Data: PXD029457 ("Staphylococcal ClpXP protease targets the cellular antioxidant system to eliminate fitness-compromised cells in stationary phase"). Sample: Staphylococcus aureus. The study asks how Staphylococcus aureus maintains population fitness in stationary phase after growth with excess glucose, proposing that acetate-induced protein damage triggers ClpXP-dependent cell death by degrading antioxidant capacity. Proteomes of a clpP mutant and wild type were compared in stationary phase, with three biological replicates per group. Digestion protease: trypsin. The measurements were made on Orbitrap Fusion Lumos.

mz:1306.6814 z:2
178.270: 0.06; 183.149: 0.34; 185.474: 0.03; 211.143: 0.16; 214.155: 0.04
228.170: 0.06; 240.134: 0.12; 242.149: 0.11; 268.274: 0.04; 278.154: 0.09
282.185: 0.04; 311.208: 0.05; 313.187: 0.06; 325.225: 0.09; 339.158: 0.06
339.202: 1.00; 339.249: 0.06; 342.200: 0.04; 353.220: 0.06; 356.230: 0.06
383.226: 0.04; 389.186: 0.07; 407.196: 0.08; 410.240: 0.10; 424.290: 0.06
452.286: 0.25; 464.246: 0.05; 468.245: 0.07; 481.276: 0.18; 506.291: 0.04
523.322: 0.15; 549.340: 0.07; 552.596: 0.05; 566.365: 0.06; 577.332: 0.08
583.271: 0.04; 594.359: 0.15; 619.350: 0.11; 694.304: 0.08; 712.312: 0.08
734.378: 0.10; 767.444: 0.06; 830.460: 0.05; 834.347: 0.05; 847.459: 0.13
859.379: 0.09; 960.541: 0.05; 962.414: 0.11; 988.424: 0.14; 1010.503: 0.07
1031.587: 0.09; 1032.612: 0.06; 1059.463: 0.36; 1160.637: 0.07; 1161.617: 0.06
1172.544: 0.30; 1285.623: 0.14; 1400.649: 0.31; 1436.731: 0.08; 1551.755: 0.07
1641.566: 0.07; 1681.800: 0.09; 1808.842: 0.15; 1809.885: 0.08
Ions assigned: 278.154 = y2 +MK, 407.196 = y3 +E, 619.350 = y5 +LV, 734.378 = y6 +D, 847.459 = y7 +I, 960.541 = y8 +I, 1031.587 = y9 +A, 1160.637 = y10 +E, 1436.731 = y12 +EF, 1551.755 = y13 +D, 1808.842 = y16 +GAE, 240.134 = b3 +AAP, 353.220 = b4 +I, 481.276 = b5 +Q, 594.359 = b6 +L, 389.186 = y3-H2O, 464.246 = b5-NH3, 577.332 = b6-NH3, 325.225 = a4, 566.365 = a6, 242.149 = int IGA, 339.202 = int PIQ, 342.200 = int IID, 410.240 = int APIQ, 452.286 = int PIQL, 468.245 = int PIGAE, 549.340 = int PIQLP, 583.271 = int PIGAED
Ranking: {"AAPIQLPIGAEDEFEAIIDLVEMK": "99%"}
PTMs: none; Matched intensity: 50%; Bond coverage: 15 of 23; Termini: one end was not made by the enzyme